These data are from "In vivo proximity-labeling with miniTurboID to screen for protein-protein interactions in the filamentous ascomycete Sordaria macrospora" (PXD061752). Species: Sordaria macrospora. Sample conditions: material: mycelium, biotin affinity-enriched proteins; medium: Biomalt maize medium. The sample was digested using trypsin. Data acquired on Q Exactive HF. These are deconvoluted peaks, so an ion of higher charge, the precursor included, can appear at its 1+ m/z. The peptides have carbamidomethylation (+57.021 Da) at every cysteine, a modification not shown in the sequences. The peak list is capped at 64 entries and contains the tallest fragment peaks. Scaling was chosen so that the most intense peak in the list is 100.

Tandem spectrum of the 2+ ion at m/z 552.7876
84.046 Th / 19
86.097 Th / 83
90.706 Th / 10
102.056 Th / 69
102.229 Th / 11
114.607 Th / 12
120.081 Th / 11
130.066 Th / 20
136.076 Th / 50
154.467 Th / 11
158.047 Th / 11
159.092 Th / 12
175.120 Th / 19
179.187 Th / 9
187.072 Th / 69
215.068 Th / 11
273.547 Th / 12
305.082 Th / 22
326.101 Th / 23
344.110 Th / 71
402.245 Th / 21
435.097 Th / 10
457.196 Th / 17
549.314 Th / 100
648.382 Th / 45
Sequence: (+27.99)-EGELVFGVAR, strong, 85%; alternatively none of these, very weak, 15%
Formula: C49H77N13O16 | Calculated mass: 1103.5611 Da | Error: -0.4 ppm | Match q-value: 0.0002 | Neutral mass: 1103.561 Da
Peak labels: 175.120 y1+ | 402.245 y4+ | 549.314 y5+ | 648.382 y6+ | 158.047 b1+ | 215.068 b2+ | 344.110 b3+ | 457.196 b4+ | 326.101 b3-H2O+ | 187.072 a2+ | 84.046 immonium E-H2O | 86.097 immonium L/I | 102.056 immonium E | 120.081 immonium F